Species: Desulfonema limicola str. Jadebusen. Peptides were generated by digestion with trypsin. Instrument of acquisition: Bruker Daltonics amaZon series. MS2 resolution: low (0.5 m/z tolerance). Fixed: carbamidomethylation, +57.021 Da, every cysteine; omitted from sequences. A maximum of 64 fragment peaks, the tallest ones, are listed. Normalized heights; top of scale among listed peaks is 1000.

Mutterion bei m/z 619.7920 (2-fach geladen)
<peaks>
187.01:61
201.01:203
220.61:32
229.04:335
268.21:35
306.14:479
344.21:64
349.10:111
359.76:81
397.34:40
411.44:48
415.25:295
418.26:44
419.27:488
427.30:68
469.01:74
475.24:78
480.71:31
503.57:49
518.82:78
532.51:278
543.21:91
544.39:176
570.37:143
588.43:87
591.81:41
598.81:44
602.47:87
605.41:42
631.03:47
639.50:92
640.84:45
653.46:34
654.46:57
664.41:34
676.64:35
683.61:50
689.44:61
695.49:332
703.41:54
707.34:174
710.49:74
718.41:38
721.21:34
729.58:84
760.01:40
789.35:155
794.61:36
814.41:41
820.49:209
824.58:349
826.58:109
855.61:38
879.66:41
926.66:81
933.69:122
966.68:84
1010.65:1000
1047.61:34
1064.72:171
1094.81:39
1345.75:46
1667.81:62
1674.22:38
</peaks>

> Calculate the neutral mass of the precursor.
1237.569 Da. Working: subtract the proton mass 1.00728 from the m/z, then multiply by 2.

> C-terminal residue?
Arginine, written R.

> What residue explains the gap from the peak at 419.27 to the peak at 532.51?
The two peaks differ by 113.24; this matches leucine or isoleucine (L/I), residue mass 113.08.

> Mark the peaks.
306.14 → y2
419.27 → y3
532.51 → y4
695.49 → y5
824.58 → y6
1010.65 → y8
570.37 → y9++
229.04 → b2
415.25 → b4
544.39 → b5
707.34 → b6
820.49 → b7
933.69 → b8
1064.72 → b9
268.21 → b3-H2O
397.34 → b4-H2O
689.44 → b6-H2O
201.01 → a2

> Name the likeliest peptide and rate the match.
VEGEEYLIMR, probability 99%

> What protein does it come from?
Co-chaperonin GroES (groS, A0A975BDD1), residues 77 to 86.